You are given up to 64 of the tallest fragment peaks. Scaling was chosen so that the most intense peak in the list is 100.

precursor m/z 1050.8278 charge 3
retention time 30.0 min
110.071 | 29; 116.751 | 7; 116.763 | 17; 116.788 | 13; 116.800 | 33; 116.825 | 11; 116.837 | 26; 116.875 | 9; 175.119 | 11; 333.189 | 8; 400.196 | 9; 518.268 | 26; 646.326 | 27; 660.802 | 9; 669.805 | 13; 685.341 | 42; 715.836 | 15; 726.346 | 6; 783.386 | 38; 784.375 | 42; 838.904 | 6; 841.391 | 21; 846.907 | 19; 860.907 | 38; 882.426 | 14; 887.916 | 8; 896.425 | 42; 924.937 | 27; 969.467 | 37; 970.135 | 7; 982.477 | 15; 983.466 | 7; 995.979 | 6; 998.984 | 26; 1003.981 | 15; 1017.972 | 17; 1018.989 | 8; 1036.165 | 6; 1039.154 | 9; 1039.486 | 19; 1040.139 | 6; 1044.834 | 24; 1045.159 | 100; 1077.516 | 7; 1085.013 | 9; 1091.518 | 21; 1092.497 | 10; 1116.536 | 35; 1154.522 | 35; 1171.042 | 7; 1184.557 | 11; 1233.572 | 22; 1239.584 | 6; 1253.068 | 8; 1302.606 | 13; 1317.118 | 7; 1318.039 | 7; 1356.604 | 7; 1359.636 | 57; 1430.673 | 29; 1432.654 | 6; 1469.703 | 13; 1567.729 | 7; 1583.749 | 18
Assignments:
m/z 110.071: imm. H
m/z 175.119: y1
m/z 333.189: y3
m/z 400.196: b4
m/z 518.268: y5
m/z 646.326: y6
m/z 669.805: b13-H2O++
m/z 685.341: b6
m/z 715.836: y12++
m/z 726.346: b14-H2O++
m/z 783.386: y7
m/z 784.375: y13++
m/z 841.391: y14++
m/z 860.907: b16++
m/z 887.916: b17-NH3++
m/z 896.425: b17++
m/z 924.937: b18++
m/z 969.467: y8
m/z 982.477: b9
m/z 998.984: y17++
m/z 1017.972: b19++
m/z 1039.486: b10
m/z 1044.834: p-H2O+++
m/z 1045.159: p-NH3+++
m/z 1085.013: y19++
m/z 1091.518: b20++
m/z 1116.536: y9
m/z 1154.522: b11
m/z 1184.557: b21++
m/z 1233.572: y22++
m/z 1253.068: b22++
m/z 1302.606: y10
m/z 1317.118: b23++
m/z 1356.604: b13
m/z 1359.636: y11
m/z 1430.673: y12
m/z 1469.703: b14
m/z 1567.729: y13
m/z 1583.749: b15
Best match: GGERWVPAEGDTTINHAGWFWHQGQASR, 99%
Modified residues: none | Elemental formula: C140H196N44O41 | Monoisotopic mass: 3149.4605 Da | Explained intensity: 77% | Bonds covered: 18 of 27 | Protein match: alpha-L-fucosidase (Amuc_0392, B2UNB9) | Protein positions: 285-312 | Order taken from the database: G1-R4, W5-V6, P7-E9, G24-Q25, A26-S27

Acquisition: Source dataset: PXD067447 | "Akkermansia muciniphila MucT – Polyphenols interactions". Taxon: Akkermansia muciniphila ATCC BAA-835. The sample: strain: MucT (ATCC BAA-835); material: cells; medium: basal medium; treatment: vehicle control; time: 12 h. Proteolysis was carried out with trypsin. Instrument used: Orbitrap Exploris 480. Fragmentation used: HCD.